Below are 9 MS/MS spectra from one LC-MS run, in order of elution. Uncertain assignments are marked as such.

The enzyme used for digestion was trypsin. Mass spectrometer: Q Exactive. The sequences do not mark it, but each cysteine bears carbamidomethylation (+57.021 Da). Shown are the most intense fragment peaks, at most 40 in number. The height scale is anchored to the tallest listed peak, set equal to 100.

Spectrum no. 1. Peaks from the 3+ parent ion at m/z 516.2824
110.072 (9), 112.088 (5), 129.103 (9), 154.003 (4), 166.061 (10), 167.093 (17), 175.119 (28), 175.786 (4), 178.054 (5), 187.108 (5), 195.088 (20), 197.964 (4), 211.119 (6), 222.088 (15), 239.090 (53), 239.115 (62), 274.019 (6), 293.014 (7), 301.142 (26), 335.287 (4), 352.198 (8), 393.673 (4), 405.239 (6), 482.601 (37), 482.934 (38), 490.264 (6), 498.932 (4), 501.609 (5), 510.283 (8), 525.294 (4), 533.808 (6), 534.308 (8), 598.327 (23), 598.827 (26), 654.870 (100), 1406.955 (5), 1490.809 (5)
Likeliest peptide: THLEKEITTYRR
Posterior probability: 90%
Calculated mass: 1545.8263 Da
Mass error: -0.6 ppm
Assigned peaks: [(110.072, "imm. H"), (112.088, "imm. R-NH3"), (175.119, "y1"), (211.119, "a2"), (239.115, "b2"), (352.198, "b3"), (405.239, "y6++"), (482.601, "y11+++"), (482.934, "y11+++ isotope"), (510.283, "p-H2O+++"), (525.294, "y8-NH3++"), (533.808, "y8++"), (534.308, "y8++ isotope"), (598.327, "y9++"), (598.827, "y9++ isotope"), (654.870, "y10++")]

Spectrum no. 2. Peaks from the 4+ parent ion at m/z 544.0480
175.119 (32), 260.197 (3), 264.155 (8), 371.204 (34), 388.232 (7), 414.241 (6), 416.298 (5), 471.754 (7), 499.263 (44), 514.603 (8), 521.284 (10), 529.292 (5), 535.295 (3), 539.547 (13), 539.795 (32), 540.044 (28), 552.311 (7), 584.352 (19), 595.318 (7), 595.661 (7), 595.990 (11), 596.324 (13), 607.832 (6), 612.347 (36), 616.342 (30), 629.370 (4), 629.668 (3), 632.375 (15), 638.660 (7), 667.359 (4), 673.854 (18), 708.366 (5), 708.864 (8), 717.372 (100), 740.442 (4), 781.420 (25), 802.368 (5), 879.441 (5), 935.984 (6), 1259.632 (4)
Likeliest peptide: ILPDGLANIMKM(+15.99)LDESIRK
Posterior probability: 35%
Next best: ILPDGLANIM(+15.99)KMLDESIRK (25%); something unlisted (40%)
Assigned peaks for the leading candidate: [(416.298, "y3"), (539.547, "p-H2O++++"), (539.795, "p-NH3++++"), (540.044, "p-NH3++++ isotope"), (632.375, "y5"), (879.441, "b16++"), (935.984, "b17++")]

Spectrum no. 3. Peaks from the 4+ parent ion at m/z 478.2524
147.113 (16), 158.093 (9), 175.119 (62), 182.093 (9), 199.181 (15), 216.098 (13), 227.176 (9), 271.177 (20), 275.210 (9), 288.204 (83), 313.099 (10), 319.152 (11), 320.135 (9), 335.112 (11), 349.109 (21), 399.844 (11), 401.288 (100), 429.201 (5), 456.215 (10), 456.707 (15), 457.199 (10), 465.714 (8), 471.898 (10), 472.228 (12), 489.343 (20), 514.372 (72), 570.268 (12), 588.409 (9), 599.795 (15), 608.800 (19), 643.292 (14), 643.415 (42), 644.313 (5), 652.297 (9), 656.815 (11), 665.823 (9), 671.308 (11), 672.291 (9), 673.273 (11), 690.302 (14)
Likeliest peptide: QAHHTDKFSSQELILR
Posterior probability: 90%
Calculated mass: 1908.9806 Da
Mass error: -0.1 ppm
Assigned peaks: [(158.093, "y1-NH3"), (175.119, "y1"), (182.093, "b2-H2O"), (199.181, "LI-CO internal"), (216.098, "SQ internal"), (227.176, "LI internal"), (271.177, "y2-NH3"), (288.204, "y2"), (319.152, "b3-H2O"), (320.135, "b3-NH3"), (401.288, "y3"), (456.215, "b4-H2O"), (457.199, "b4-NH3"), (514.372, "y4"), (570.268, "b10++"), (643.415, "y5"), (672.291, "b6-H2O"), (673.273, "b6-NH3"), (690.302, "b6")]

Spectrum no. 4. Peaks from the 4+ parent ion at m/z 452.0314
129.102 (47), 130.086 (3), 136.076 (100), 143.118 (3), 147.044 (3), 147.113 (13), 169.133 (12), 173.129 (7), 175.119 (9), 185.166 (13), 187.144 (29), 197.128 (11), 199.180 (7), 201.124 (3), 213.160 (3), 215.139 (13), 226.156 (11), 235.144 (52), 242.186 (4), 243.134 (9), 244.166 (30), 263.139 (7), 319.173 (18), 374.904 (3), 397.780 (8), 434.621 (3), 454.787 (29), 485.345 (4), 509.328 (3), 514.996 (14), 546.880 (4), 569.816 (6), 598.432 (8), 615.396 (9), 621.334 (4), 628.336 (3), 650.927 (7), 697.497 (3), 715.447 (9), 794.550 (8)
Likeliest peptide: YVLEAHGLKPVILKPK
Posterior probability: 99%
Calculated mass: 1804.0975 Da
Mass error: -0.5 ppm
Assigned peaks: [(129.102, "y1-H2O"), (130.086, "y1-NH3"), (136.076, "imm. Y"), (147.113, "y1"), (169.133, "PV-CO internal"), (185.166, "VL-CO internal"), (197.128, "PV internal"), (213.160, "VL internal"), (215.139, "LE-CO internal"), (226.156, "y2-H2O"), (235.144, "a2"), (242.186, "LK internal"), (243.134, "LE internal"), (244.166, "y2"), (263.139, "b2"), (397.780, "y7++"), (485.345, "y4"), (514.996, "y14+++"), (546.880, "y10++"), (598.432, "y5"), (650.927, "y12++"), (697.497, "y6"), (715.447, "y13++"), (794.550, "y7")]

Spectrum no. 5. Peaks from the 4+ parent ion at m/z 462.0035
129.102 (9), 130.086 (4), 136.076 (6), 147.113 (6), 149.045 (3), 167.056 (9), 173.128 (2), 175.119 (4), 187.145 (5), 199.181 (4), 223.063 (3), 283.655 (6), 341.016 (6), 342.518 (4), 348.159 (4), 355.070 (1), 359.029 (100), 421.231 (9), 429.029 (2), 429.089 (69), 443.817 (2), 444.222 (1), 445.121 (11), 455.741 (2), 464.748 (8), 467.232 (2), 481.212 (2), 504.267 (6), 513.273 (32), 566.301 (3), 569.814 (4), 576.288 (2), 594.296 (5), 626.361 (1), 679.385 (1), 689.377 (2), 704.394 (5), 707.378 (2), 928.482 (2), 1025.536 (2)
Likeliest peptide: LSM(+15.99)FVLLPSHSKDNLK
Posterior probability: 99%
Calculated mass: 1843.9866 Da
Mass error: -0.9 ppm
Assigned peaks: [(129.102, "y1-H2O"), (130.086, "y1-NH3"), (147.113, "y1"), (173.128, "a2"), (342.518, "y9+++"), (348.159, "b3"), (421.231, "y7++"), (455.741, "y8-H2O++"), (464.748, "y8++"), (481.212, "SM(+15.99)FV internal"), (504.267, "y9-H2O++"), (513.273, "y9++"), (566.301, "a5"), (569.814, "y10++"), (576.288, "b5-H2O"), (594.296, "b5"), (626.361, "y11++"), (679.385, "a6"), (689.377, "b6-H2O"), (704.394, "y6"), (707.378, "b6"), (928.482, "y8"), (1025.536, "y9")]

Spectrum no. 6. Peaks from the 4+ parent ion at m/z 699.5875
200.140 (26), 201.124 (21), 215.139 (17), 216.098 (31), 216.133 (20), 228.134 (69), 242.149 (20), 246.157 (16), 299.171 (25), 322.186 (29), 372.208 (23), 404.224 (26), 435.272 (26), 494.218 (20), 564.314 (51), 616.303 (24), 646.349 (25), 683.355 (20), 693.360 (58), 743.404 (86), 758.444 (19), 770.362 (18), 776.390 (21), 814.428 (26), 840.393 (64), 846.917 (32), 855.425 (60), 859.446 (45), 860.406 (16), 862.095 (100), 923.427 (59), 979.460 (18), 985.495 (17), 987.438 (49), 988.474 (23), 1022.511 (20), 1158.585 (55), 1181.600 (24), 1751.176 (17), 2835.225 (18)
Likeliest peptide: NLVHSGATKGEISATQDVM(+15.99)M(+15.99)EEIFR
Posterior probability: 90%
Calculated mass: 2794.3266 Da
Mass error: -2.0 ppm
Assigned peaks: [(200.140, "a2"), (216.098, "SGA internal"), (228.134, "b2"), (322.186, "y2"), (435.272, "y3"), (494.218, "y7++"), (564.314, "y4"), (683.355, "b14++"), (693.360, "y5"), (776.390, "y6-CH4SO"), (840.393, "y6"), (846.917, "b17-NH3++"), (855.425, "b17++"), (923.427, "y7-CH4SO")]

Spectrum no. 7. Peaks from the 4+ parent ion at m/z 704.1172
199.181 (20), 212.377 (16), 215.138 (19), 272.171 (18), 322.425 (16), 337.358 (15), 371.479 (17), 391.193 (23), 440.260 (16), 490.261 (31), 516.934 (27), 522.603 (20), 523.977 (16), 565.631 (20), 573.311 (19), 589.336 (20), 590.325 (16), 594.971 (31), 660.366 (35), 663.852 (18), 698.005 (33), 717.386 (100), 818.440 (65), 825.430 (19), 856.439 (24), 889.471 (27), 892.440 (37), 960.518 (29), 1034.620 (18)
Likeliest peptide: IIHKTFVEVDENGTQAAAATGAVVSER
Posterior probability: 90%
Calculated mass: 2812.4355 Da
Mass error: +1.5 ppm
Assigned peaks: [(199.181, "a2"), (391.193, "y3"), (490.261, "y4"), (589.336, "y5"), (594.971, "b16+++"), (660.366, "y6"), (717.386, "y7"), (818.440, "y8"), (856.439, "b15++"), (889.471, "y9"), (960.518, "y10")]

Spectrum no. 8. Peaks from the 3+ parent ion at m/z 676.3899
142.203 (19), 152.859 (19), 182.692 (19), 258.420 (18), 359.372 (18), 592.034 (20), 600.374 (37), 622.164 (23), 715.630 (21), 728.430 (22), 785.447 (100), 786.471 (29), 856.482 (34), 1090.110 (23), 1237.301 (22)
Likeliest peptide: LVQIEYALAAVAGGAPSVGIK
Posterior probability: 60%
Next best: something unlisted (40%)
Assigned peaks: [(600.374, "y6"), (728.430, "y8"), (785.447, "y9"), (856.482, "y10")]

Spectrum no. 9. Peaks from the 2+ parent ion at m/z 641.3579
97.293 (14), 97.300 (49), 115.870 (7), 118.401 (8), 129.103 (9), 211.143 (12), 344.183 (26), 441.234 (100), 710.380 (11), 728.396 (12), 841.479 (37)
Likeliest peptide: (-17.03)-QFIDKLLPPID
Posterior probability: 90%
Calculated mass: 1280.7016 Da
Mass error: -0.3 ppm
Assigned peaks: [(211.143, "LP internal"), (344.183, "y3"), (441.234, "y4"), (710.380, "b6-H2O"), (728.396, "b6"), (841.479, "b7")]